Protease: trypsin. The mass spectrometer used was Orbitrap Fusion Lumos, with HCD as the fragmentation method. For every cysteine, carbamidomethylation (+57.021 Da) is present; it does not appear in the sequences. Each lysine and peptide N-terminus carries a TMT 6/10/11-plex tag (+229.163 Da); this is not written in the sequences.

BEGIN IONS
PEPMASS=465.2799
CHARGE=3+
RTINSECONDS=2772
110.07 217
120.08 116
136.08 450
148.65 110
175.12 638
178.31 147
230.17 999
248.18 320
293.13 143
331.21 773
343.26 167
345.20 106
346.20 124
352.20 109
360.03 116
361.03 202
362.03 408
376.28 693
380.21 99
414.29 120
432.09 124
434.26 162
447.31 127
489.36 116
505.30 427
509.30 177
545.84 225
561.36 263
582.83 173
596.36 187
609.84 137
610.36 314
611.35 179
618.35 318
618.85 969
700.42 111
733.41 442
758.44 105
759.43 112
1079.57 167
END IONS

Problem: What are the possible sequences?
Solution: FGALDKER (confidence 99%)

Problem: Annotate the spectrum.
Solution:
- 120.08: immonium F
- 175.12: y1
- 230.17: tag ion
- 331.21: y3++
- 380.21: y4-NH3++
- 434.26: b2
- 505.30: b3
- 509.30: y7++
- 545.84: b6++
- 610.36: b7++
- 733.41: b5
- 758.44: y4-H2O
- 759.43: y4-NH3